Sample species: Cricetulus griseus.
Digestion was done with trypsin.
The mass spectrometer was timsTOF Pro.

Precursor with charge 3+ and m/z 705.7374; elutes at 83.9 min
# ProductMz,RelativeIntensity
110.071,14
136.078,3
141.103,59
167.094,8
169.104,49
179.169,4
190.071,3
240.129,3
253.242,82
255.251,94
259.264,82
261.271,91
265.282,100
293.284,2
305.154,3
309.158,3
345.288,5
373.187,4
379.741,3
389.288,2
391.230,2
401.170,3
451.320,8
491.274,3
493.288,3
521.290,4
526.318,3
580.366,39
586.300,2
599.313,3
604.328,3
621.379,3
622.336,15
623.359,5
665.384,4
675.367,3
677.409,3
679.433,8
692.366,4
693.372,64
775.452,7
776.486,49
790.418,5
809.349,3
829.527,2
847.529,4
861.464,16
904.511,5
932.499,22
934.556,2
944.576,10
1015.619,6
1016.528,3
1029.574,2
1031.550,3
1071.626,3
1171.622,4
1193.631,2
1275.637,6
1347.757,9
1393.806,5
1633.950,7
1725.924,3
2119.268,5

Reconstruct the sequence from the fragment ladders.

The precursor appears at m/z 705.7374 with charge 3+; its neutral mass is 2114.190 Da.

The y series goes from the C-terminus, and its starting value is water plus a proton (19.018):
y1 451.320: +432.302 = K(+304.21)
y2 580.366: +129.046 = E
y3 679.433: +99.067 = V
y4 776.486: +97.053 = P
y5 847.529: +71.043 = A
y6 944.576: +97.047 = P
y7 1015.619: +71.043 = A
MH+ minus the last y ion: 1099.58 = a gap of unknown composition

Stepping through the b ions from the N-terminus, beginning from a proton (1.007):
b2 521.290: +520.283 = perhaps D + T, or E + S, after taking off the terminal +304.21 (order unknown)
b3 622.336: +101.046 = T
b4 693.372: +71.036 = A
b5 790.418: +97.046 = P
b6 861.464: +71.046 = A
b7 932.499: +71.035 = A
b? 1171.622: +239.123 = a gap of unknown composition

b 932.499 plus y 1015.619 differs from the neutral mass plus two protons by 168.09 = perhaps A + P (order unknown)

These steps get as far as [520.283]TAPAA[168.09]APAPVEK(+304.21), leaving the gaps open.

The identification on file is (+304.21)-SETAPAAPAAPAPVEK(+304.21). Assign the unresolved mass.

(+304.21)-SE accounts for the 520.283 gap (calc. 520.282).
PA accounts for the 168.09 gap (calc. 168.090).
Peptide mass: 2114.187 Da (calculated).

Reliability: 0.99
Annotation: 451.320 y1, 580.366 y2, 679.433 y3, 776.486 y4, 847.529 y5, 944.576 y6, 1015.619 y7, 521.290 b2, 622.336 b3, 693.372 b4, 790.418 b5, 861.464 b6, 932.499 b7, 1029.574 b8, 1171.622 b10, 379.741 y4-H2O++, 604.328 b3-H2O, 675.367 b4-H2O, 493.288 a2, 665.384 a4, 904.511 a7